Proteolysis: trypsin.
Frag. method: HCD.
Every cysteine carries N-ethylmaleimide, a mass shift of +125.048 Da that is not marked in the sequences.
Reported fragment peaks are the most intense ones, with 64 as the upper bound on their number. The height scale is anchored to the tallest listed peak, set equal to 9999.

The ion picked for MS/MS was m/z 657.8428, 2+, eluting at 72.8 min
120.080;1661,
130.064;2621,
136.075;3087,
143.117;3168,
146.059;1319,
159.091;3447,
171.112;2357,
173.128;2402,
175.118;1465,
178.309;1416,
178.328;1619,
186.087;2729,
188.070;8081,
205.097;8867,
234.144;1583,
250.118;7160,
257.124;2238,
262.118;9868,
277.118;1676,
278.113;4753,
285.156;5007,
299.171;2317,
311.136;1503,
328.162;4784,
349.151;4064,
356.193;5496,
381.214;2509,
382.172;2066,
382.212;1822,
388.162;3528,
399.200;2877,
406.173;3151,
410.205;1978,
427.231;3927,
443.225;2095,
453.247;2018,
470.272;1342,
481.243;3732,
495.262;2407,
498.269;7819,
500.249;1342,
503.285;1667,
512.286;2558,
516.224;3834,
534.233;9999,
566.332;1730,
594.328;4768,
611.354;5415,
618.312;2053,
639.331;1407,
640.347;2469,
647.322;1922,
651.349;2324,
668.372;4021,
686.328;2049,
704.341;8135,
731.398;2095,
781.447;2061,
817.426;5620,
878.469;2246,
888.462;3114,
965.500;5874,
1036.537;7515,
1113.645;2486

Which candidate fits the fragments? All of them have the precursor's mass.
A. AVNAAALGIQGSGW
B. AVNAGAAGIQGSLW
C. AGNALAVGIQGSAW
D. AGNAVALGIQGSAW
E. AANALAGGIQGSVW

The peptide is AVNAAALGIQGSGW (A). Matched fragment ions of the b and y series: 17 for A, 4 for B, 5 for C, 1 for D and 4 for E.

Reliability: 99%
Fragment assignments:
m/z 143.117: a2
m/z 159.091: immonium W
m/z 171.112: b2
m/z 186.087: internal-NA
m/z 205.097: y1
m/z 257.124: internal-NAA
m/z 262.118: y2
m/z 285.156: b3
m/z 299.171: internal-GIQ
m/z 328.162: internal-NAAA
m/z 349.151: y3
m/z 356.193: b4
m/z 388.162: y4-H2O
m/z 406.173: y4
m/z 410.205: b5-NH3
m/z 427.231: b5
m/z 470.272: a6
m/z 481.243: b6-NH3
m/z 498.269: b6
m/z 516.224: y5-H2O
m/z 534.233: y5
m/z 594.328: b7-NH3
m/z 611.354: b7
m/z 647.322: y6
m/z 651.349: b8-NH3
m/z 668.372: b8
m/z 686.328: y7-H2O
m/z 704.341: y7
m/z 781.447: b9
m/z 817.426: y8
m/z 888.462: y9
m/z 1036.537: b12-NH3